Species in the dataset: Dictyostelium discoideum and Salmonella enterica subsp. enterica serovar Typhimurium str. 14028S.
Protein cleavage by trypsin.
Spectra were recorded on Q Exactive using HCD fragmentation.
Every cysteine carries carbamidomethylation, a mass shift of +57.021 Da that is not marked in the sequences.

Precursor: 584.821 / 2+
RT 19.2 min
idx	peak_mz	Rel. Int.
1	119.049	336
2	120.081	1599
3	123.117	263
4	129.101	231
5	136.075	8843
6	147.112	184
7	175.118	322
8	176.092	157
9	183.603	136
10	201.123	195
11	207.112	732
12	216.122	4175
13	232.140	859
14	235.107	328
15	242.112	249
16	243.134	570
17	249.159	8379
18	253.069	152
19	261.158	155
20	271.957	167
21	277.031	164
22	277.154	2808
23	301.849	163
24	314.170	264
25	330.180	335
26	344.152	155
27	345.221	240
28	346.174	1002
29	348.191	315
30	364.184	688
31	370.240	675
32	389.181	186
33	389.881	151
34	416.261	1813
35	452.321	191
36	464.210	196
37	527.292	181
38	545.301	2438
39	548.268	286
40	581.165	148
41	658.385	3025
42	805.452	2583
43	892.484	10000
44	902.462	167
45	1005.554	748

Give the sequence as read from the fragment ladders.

The precursor ion at m/z 584.821 carries charge 2+, so its neutral mass is 1167.627 Da.

Here is the y series, read from the C-terminus and starting from water plus a proton (19.018):
y1 175.118: +156.100 = R
y2 232.140: +57.022 = G
y3 345.221: +113.081 = L/I
y4 416.261: +71.040 = A
y5 545.301: +129.040 = E
y6 658.385: +113.084 = L/I
y7 805.452: +147.067 = F
y8 892.484: +87.032 = S
End of the y ladder to MH+: 276.15 = a gap that may be L/I + Y (this step gives no order)

b ions in order from the N-terminus, measured from a proton (1.007):
b2 277.154: +276.147 = a gap that may be L/I + Y (this step gives no order)
b3 364.184: +87.030 = S

So far the sequence reads <gap 276.147>SFLEALGR, with masses in place of the unread parts. I and L are not distinguished.

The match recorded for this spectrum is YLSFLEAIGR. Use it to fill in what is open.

YL weighs 276.147, for the gap of 276.147.
Its calculated mass is 1167.629 Da, and the precursor gives 1167.627.

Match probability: 99%
Peak assignments:
175.118: y(1)+
232.140: y(2)+
345.221: y(3)+
416.261: y(4)+
545.301: y(5)+
658.385: y(6)+
805.452: y(7)+
892.484: y(8)+
277.154: b(2)+
364.184: b(3)+
527.292: y(5)-H2O+
346.174: b(3)-H2O+
249.159: a(2)+
201.123: internal-LS
207.112: internal-SF-CO
235.107: internal-SF
243.134: internal-LE
261.158: internal-FL
314.170: internal-LEA
330.180: internal-LSF-H2O
348.191: internal-LSF
120.081: imm. F
136.075: imm. Y